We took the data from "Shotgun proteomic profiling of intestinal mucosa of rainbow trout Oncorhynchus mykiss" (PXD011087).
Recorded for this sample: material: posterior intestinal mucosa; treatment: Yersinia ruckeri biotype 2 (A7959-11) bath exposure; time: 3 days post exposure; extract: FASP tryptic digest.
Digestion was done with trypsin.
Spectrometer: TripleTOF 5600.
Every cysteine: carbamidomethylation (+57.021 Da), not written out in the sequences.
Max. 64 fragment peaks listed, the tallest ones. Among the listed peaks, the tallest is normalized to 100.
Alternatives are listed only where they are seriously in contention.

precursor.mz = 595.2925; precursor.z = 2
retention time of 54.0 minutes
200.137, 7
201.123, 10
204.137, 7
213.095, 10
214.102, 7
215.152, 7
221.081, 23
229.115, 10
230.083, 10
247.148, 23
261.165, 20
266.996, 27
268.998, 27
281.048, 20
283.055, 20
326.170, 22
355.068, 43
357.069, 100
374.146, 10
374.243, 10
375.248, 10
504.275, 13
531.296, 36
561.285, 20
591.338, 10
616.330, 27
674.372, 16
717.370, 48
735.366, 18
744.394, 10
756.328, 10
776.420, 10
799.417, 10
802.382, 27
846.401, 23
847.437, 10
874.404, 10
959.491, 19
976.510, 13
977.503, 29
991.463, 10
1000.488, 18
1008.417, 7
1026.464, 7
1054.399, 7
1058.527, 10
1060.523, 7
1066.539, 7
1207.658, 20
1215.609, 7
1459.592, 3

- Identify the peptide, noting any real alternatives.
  {"ETLEGEGWLR": "99%"}

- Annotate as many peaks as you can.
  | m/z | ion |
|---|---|
| 326.170 | b3-H2O |
| 531.296 | y4 |
| 717.370 | y6 |
| 846.401 | y7 |
| 959.491 | y8 |
| 1060.523 | y9 |

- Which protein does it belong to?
  Cytosolic endo-beta-N-acetylglucosaminidase (LOC110539075, A0A8K9XM18), residues 436 to 445 (shared; other genes: 2).

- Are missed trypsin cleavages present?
  No, none.

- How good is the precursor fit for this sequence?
  The expected m/z is 595.2960, making the error -5.9 ppm.